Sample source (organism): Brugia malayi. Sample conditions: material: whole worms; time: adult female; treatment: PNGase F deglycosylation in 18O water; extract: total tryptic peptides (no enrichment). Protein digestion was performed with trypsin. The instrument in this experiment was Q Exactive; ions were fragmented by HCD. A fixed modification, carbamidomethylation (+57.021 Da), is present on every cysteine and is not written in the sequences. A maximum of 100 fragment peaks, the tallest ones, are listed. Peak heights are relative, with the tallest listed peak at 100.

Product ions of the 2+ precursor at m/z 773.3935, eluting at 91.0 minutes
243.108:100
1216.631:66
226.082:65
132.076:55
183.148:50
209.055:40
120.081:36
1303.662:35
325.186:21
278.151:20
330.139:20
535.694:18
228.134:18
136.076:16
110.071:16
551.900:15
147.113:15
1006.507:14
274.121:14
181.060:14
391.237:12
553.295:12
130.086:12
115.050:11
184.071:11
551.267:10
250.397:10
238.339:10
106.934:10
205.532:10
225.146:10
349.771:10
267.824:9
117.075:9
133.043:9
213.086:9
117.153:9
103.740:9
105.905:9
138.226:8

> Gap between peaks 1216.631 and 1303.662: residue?
It works out to 87.031, which fits serine (S) (residue mass 87.032).

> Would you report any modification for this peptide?
No, none to report.

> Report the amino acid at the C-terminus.
Lysine, written K.

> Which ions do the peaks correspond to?
y1 (147.113); y2 (278.151); y3 (391.237); y4 (551.267); y8 (1006.507); y10 (1216.631); y11 (1303.662); b2 (243.108); b3 (330.139); y1-17 (130.086); b2-17 (226.082); internal IN (228.134); internal LC (274.121); internal PIN (325.186); internal PINLD (553.295); immonium C(cam) (133.043)

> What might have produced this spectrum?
{"NQSPINLDLCLMK": "99%"}

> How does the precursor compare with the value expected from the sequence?
The error is +2.2 ppm relative to the theoretical m/z of 773.3918.

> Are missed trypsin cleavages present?
It has none.